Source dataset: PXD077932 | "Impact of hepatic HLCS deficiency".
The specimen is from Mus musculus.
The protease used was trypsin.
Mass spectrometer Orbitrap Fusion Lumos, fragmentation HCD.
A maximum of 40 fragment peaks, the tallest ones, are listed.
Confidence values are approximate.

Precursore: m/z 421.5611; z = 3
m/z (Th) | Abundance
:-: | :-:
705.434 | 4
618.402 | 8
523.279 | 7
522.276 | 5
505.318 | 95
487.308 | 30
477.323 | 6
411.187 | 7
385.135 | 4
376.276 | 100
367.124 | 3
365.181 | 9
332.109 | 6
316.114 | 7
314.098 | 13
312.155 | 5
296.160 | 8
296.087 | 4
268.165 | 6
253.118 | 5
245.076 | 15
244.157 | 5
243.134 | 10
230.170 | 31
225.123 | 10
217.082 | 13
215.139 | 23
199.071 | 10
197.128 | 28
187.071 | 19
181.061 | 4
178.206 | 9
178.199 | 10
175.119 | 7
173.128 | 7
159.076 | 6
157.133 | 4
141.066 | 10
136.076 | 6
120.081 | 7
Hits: {"ELADESLEK[+229.1629]": 0.99}
Mods: a TMT 6/10/11-plex tag on K9; Elemental formula: C51[13C]4H92N11[15N]O21; Theoretical neutral mass: 1261.6605 Da; Precursor mass error: +0.8 ppm; Cleavages seen: 5 of 8; Measured neutral mass: 1261.661 Da
Peak labels:
376.276  y1
505.318  y2
618.402  y3
705.434  y4
243.134  b2
487.308  y2-H2O
244.157  y2-H2O++
225.123  b2-H2O
296.160  b3-H2O
411.187  b4-H2O
215.139  a2
159.076  internal-AD-CO
187.071  internal-AD
199.071  internal-ES-H2O
217.082  internal-ES
245.076  internal-DE
314.098  internal-DES-H2O
316.114  internal-ADE
332.109  internal-DES
230.170  cleaved tag